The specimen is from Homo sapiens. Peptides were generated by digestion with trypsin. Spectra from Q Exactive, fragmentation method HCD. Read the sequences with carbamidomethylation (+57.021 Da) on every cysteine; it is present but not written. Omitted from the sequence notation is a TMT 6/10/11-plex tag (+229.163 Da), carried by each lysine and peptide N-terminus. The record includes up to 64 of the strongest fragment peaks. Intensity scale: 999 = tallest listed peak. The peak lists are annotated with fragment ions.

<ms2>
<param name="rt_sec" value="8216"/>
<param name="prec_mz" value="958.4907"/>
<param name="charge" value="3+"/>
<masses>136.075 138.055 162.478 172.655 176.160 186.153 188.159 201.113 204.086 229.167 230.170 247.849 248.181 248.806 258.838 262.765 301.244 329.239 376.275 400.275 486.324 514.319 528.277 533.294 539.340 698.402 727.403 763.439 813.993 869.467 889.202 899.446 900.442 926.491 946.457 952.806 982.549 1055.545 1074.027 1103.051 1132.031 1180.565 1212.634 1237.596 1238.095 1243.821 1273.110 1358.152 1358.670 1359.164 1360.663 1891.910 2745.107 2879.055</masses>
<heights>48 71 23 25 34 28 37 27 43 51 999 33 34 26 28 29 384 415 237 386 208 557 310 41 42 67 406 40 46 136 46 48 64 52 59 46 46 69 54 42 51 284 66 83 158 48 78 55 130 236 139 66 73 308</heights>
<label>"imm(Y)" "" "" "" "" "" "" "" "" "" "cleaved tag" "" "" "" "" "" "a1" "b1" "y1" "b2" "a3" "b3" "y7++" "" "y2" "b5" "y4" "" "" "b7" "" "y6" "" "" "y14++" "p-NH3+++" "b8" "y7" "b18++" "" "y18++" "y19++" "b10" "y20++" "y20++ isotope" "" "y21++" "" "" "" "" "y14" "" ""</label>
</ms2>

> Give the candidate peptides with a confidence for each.
VANPSGNLTETYVQDRGDGMYK [firm, 99%]

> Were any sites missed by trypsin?
Uncut after R16; total 1.